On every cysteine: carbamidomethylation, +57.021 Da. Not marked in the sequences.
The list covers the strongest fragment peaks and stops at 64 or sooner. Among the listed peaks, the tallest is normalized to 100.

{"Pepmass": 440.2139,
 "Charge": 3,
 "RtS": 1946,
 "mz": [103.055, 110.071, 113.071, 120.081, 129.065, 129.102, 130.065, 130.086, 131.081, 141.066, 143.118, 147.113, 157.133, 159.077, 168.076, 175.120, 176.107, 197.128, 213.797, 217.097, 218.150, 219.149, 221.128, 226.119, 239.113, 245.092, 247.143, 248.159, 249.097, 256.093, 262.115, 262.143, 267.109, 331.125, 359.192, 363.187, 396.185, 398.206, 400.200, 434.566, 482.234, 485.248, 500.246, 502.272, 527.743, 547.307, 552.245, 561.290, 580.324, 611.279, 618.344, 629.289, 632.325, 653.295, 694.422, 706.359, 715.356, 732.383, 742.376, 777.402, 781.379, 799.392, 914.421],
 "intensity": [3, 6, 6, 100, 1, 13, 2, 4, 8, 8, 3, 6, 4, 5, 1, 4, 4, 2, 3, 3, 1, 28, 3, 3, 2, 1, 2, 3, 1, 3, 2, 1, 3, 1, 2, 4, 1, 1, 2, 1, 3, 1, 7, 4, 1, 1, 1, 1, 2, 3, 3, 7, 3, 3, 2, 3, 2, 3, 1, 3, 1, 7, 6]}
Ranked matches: {"FVGTDGIEHTDK": "confident"}
Chemical formula: C57H87N15O21
Monoisotopic mass: 1317.6201 Da
Mass error: -0.2 ppm
Matched intensity: 72%
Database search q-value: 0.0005
Precursor neutral mass: 1317.620 Da
Fragment matches:
| m/z | ion |
|---|---|
| 110.071 | imm H |
| 120.081 | imm F |
| 129.102 | y1-18 |
| 130.086 | y1-17 |
| 131.081 | internal GT-28 |
| 141.066 | internal GT-18 |
| 147.113 | y1 |
| 159.077 | internal GT |
| 219.149 | a2 |
| 239.113 | internal HT |
| 247.143 | b2 |
| 249.097 | internal EH-18 |
| 262.143 | y2 |
| 267.109 | internal EH |
| 331.125 | internal GTDG |
| 363.187 | y3 |
| 400.200 | y7^2+ |
| 482.234 | y4-18 |
| 500.246 | y4 |
| 527.743 | y10-18^2+ |
| 611.279 | y5-18 |
| 629.289 | y5 |
| 742.376 | y6 |
| 781.379 | y7-18 |
| 799.392 | y7 |
| 914.421 | y8 |

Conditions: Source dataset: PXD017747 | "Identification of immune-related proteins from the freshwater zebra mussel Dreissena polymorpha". The sample was taken from Dreissena polymorpha. The proteins were cleaved with trypsin. Measurements were performed with Q Exactive HF as the instrument.